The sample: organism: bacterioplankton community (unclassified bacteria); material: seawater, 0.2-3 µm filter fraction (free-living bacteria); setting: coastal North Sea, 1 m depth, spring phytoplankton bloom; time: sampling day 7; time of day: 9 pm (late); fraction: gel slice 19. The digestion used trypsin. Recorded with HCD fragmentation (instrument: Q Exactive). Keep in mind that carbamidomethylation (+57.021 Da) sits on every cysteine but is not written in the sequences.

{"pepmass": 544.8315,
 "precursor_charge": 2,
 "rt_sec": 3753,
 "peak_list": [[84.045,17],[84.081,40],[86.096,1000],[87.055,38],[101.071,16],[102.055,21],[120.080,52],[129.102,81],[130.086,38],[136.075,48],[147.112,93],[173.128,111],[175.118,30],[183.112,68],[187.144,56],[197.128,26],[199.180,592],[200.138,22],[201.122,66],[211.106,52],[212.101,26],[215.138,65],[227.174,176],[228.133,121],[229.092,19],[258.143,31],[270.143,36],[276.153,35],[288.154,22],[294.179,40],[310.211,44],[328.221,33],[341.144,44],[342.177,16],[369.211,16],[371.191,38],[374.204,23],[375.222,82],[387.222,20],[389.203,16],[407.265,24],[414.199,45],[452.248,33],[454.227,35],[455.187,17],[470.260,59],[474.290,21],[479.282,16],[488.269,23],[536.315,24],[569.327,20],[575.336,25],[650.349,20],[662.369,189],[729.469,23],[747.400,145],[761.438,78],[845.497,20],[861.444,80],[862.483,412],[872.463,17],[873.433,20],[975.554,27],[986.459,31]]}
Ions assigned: 147.11 (y(1) +K), 276.15 (y(2) +E), 375.22 (y(3) +V), 474.29 (y(4) +V), 575.34 (y(5) +T), 662.37 (y(6) +S), 761.44 (y(7) +V), 862.48 (y(8) +T), 227.17 (b(2) +LI), 328.22 (b(3) +T), 129.10 (y(1)-H2O), 130.09 (y(1)-NH3), 258.14 (y(2)-H2O), 479.28 (y(9)-H2O^2+), 310.21 (b(3)-H2O), 199.18 (a(2)), 536.32 (precursor-NH3^2+), 173.13 (TV-CO internal), 183.11 (TV-H2O internal), 187.14 (IT-CO internal), 197.13 (IT-H2O internal), 201.12 (TV internal), 215.14 (IT internal), 270.14 (TVS-H2O internal), 288.15 (TVS internal), 387.22 (VSTV internal), 389.20 (TVST internal), 84.05 (imm(E-H2O)), 84.08 (imm(K-NH3)), 86.10 (imm(L/I)), 102.06 (imm(E))
Best match: LITVSTVVEK - very strong, 99%
Modifications: none
Molecular formula: C49H89N11O16
Calculated mass: 1087.6489 Da
Explained intensity: 74%
Precursor neutral mass: 1087.648 Da